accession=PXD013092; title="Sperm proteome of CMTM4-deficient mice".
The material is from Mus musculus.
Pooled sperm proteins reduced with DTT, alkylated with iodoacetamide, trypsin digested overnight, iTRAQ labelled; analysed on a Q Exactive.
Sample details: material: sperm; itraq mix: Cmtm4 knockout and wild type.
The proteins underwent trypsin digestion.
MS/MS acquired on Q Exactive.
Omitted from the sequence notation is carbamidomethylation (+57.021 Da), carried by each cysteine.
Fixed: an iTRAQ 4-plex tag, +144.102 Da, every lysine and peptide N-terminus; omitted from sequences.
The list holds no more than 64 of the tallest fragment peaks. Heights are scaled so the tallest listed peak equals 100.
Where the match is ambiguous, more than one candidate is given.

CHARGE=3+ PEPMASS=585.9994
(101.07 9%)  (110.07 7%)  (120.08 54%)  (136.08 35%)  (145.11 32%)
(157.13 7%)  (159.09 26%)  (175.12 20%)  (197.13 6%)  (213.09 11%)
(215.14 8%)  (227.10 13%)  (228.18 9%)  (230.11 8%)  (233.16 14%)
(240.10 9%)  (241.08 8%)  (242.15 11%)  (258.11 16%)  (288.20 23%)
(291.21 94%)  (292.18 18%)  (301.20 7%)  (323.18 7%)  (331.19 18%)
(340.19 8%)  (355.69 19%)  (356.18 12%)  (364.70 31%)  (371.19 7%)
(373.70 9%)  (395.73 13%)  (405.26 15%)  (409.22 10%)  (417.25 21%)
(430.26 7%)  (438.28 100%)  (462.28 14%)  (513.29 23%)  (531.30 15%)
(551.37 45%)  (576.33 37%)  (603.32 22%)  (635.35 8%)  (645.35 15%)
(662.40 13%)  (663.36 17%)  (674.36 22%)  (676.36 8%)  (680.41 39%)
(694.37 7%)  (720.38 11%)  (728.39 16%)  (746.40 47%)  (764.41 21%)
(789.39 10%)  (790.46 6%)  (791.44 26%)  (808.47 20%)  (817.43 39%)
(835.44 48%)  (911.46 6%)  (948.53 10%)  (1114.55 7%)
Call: FIGNSTAIQELFK
How sure: 0.99
Precursor mass error: -2.7 ppm; Explained intensity: 61%; Bonds covered: 12 of 12; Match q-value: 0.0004; Neutral mass: 1754.976 Da; Order not shown by the fragments: none
Ion assignments: y2 = 438.28, y1 = 291.21, imm. F = 120.08, b7 = 835.44, b6-18 = 746.40, y3 = 551.37, b7-18 = 817.43, y4 = 680.41, b4 = 576.33, tag ion = 145.11, y5-17 = 791.44, b6 = 764.41, y5 = 808.47, b1 = 292.18, b5 = 663.36, internal-QE = 258.11, b2 = 405.26, b5-18 = 645.35, b3 = 462.28, y4-18 = 662.40, y5-18^2 = 395.73, internal-IQ = 242.15, b8 = 948.53, internal-QE-18 = 240.10, imm. Q = 101.07, internal-QE-28 = 230.11, internal-IQE = 371.19, y5-18 = 790.46